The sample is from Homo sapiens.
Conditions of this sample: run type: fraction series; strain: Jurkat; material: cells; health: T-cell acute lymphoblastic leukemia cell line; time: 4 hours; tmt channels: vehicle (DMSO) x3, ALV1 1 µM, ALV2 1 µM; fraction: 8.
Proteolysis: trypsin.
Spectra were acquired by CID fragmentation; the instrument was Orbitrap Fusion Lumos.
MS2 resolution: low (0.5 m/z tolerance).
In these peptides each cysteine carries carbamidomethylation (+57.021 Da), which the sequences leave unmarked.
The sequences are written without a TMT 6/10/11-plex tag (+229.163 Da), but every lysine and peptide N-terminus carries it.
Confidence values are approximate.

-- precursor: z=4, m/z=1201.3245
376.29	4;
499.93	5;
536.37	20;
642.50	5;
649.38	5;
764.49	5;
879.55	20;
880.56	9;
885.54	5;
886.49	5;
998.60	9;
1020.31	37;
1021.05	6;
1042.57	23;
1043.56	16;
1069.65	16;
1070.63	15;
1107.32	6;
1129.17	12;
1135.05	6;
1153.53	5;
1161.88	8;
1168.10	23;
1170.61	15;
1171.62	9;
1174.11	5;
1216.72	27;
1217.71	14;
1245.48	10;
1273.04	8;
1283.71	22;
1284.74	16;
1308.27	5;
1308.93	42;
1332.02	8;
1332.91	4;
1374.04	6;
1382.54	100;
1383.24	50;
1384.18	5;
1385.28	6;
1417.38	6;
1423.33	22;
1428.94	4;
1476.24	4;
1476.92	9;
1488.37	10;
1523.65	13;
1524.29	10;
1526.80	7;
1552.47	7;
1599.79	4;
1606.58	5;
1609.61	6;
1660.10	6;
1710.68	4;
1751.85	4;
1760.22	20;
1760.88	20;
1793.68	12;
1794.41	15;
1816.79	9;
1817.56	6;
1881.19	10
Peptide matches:
1) ENGLNAGLAFPTGCSLN[Deamidated]NCAAHYTPNAGDTTVLQYDDICK | 0.35
2) ENGLNAGLAFPTGCSLNN[Deamidated]CAAHYTPNAGDTTVLQYDDICK | 0.35
3) ENGLNAGLAFPTGCSLNNCAAHYTPN[Deamidated]AGDTTVLQYDDICK | 0.15
4) EN[Deamidated]GLNAGLAFPTGCSLNNCAAHYTPNAGDTTVLQYDDICK | 0.05
The peaks do not settle the modification site.
Protein: Methionine aminopeptidase 2 (METAP2, P50579)
Location: 210-249
Species: Homo sapiens
Observed mass: 4801.269 Da
Assigned peaks (best match):
376.29 y1
536.37 y2
642.50 y8^2+
649.38 y3
764.49 y4
879.55 y5
880.56 y5 isotope
885.54 b7
998.60 b8
1020.31 y16^2+
1042.57 y6
1043.56 y6 isotope
1069.65 b9
1153.53 y7-NH3
1170.61 y7
1171.62 y7 isotope
1216.72 b10
1217.71 b10 isotope
1245.48 y31^3+
1283.71 y8
1284.74 y8 isotope
1332.02 b23^2+
1382.54 b24^2+
1428.94 y23^2+
1488.37 b26^2+
1523.65 b27^2+
1552.47 b28^2+
1710.68 b31^2+
1760.22 b32^2+
1793.68 y30^2+
1816.79 b33^2+
1881.19 b34^2+